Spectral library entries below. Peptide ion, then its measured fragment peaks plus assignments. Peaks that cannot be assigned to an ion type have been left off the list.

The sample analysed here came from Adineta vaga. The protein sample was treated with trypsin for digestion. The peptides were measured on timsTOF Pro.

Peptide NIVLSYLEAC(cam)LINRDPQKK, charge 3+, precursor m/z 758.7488
1271.701: 4 y10
1024.556: 100 y17^2 isotope
1024.053: 70 y17^2
998.577: 4 y8
974.523: 54 y16^2
917.980: 69 y15^2
874.462: 25 y14^2
792.930: 18 y13^2
753.082: 5 p-NH3^3
736.390: 10 y12^2
672.371: 8 b6-H2O
671.867: 4 y11^2
636.350: 4 y10^2
500.322: 39 y4
440.289: 4 b4
364.186: 4 internal LSY
327.206: 18 b3
310.177: 8 b3-NH3
228.131: 5 b2
200.138: 4 a2
Confidence: 99%